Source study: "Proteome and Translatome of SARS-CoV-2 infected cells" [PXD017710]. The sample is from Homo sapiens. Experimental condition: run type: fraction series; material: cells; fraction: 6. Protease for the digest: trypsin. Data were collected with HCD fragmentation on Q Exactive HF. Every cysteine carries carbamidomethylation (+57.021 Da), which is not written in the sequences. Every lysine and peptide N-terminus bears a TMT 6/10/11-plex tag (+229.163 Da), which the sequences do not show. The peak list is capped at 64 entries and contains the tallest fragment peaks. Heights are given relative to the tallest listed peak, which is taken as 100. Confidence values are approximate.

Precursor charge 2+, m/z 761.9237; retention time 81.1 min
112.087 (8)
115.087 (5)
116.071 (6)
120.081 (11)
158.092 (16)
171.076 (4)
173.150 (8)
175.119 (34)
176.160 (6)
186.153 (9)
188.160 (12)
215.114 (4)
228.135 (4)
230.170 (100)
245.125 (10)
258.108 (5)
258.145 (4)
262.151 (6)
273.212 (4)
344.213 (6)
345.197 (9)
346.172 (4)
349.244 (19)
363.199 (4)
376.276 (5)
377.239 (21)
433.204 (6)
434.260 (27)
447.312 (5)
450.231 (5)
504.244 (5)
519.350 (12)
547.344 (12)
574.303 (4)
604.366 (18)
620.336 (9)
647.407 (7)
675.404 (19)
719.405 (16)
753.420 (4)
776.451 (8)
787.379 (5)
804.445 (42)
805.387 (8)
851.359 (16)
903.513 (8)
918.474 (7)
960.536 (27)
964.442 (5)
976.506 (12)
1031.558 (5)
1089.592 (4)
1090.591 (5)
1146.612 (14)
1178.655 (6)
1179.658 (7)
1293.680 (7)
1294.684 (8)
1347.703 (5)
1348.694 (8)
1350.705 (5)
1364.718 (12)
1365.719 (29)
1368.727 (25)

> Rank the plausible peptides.
FGLGAEVGISTSR (0.99)

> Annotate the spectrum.
112.087 -> R-NH3 immonium, 120.081 -> F immonium, 158.092 -> y1-NH3, 175.119 -> y1, 228.135 -> int(GLG), 230.170 -> tag ion, 245.125 -> y2-NH3, 258.108 -> int(GAE), 258.145 -> int(GIS), 262.151 -> y2, 346.172 -> y3-NH3, 349.244 -> a1, 363.199 -> y3, 377.239 -> b1, 433.204 -> y4-NH3, 434.260 -> b2, 450.231 -> y4, 519.350 -> a3, 547.344 -> b3, 604.366 -> b4, 620.336 -> y6, 647.407 -> a5, 675.404 -> b5, 719.405 -> y7, 776.451 -> a6, 804.445 -> b6, 903.513 -> b7, 960.536 -> b8, 976.506 -> y10, 1089.592 -> y11, 1090.591 -> y11 13C, 1146.612 -> y12